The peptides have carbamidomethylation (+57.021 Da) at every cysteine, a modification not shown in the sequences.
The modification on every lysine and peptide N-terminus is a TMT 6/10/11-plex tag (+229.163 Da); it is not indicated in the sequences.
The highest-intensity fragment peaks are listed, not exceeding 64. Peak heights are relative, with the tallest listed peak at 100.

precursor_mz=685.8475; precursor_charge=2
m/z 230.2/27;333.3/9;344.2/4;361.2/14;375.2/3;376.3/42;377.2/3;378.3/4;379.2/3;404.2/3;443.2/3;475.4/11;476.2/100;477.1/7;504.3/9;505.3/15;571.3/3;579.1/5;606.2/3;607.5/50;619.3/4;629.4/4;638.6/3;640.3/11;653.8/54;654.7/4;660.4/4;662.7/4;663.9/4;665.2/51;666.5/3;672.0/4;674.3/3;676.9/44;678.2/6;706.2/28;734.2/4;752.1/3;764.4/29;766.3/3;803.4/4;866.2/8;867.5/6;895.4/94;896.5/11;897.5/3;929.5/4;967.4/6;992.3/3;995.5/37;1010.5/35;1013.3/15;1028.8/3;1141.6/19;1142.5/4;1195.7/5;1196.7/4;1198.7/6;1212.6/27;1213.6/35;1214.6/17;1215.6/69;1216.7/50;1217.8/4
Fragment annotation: 376.3 -> y1 +K, 505.3 -> y2 +E, 665.2 -> y3 +C, 764.4 -> y4 +V, 895.4 -> y5 +M, 1010.5 -> y6 +D, 361.2 -> b1 +M, 476.2 -> b2 +D, 706.2 -> b4 +MV, 866.2 -> b5 +C, 995.5 -> b6 +E, 333.3 -> a1, 967.4 -> a6, 676.9 -> prec-H2O^2, 377.2 -> y1+i, 477.1 -> b2+i, 896.5 -> y5+i
Sequence: MDMVCEK
Certainty: 99%
Modifications: only the fixed ones | Calculated monoisotopic mass: 1369.6810 Da | Precursor error: -0.4 ppm | Share of listed intensity explained: 50% | Backbone bonds with an ion: 6 of 6 | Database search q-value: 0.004 | Precursor neutral mass: 1369.680 Da | Order not shown by the fragments: none

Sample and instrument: Sample origin: Paratrimastix pyriformis. Differential centrifugation fractions (9 pellets plus cytosol); SP3 trypsin digestion; TMT10plex labelling; pooled and high-pH reversed-phase fractionated into 8 fractions; nanoLC on 50 cm EASY-Spray column, Orbitrap Fusion SPS-MS3. Recorded for this sample: material: cells; tmt channels: differential centrifugation subcellular fractions (LOPIT). The digesting enzyme was trypsin. Setup: Orbitrap Fusion, CID. The fragment scans are low resolution (about ±0.5 m/z).